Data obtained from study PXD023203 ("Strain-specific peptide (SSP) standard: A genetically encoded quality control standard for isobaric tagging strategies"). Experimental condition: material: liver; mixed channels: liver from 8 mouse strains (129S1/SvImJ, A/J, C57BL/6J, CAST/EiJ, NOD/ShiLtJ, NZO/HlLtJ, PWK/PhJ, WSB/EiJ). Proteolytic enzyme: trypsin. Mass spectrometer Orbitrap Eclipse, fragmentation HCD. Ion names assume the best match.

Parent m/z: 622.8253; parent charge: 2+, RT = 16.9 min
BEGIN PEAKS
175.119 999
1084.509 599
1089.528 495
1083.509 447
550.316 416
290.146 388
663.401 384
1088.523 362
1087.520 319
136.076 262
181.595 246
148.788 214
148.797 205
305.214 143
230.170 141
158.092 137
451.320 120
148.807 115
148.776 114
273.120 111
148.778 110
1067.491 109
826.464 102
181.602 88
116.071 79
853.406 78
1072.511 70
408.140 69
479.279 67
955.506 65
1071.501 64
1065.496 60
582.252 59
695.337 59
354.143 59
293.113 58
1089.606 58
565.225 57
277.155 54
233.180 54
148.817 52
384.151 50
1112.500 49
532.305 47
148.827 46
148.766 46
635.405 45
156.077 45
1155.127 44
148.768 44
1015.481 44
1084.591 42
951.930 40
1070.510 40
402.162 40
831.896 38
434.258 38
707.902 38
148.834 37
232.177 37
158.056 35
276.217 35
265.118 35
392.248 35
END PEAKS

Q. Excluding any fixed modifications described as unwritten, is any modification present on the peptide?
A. Yes, a TMTpro tag on the N-terminus.

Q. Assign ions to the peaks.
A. 175.12 y1+, 290.15 y2+, 582.25 y4+, 695.34 y5+, 853.41 y7+, 392.25 b1+, 479.28 b2+, 550.32 b3+, 663.40 b4+, 826.46 b5+, 955.51 b6+, 158.09 y1-NH3+, 273.12 y2-NH3+, 402.16 y3-NH3+, 565.23 y4-NH3+, 532.31 b3-H2O+, 635.41 a4+, 408.14 int(YED), 136.08 immonium Y, 305.21 intact tag

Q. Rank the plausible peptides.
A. [+304.2071]-SSALYEDR, near certain, 99%

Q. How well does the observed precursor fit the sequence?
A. The expected m/z is 622.8257, making the error -0.7 ppm.

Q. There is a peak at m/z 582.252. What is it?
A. Peak at m/z 582.252, assigned y4+: the last 4 residues (YEDR), charge 1+.

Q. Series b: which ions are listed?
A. b1, b2, b3, b4, b5 and b6.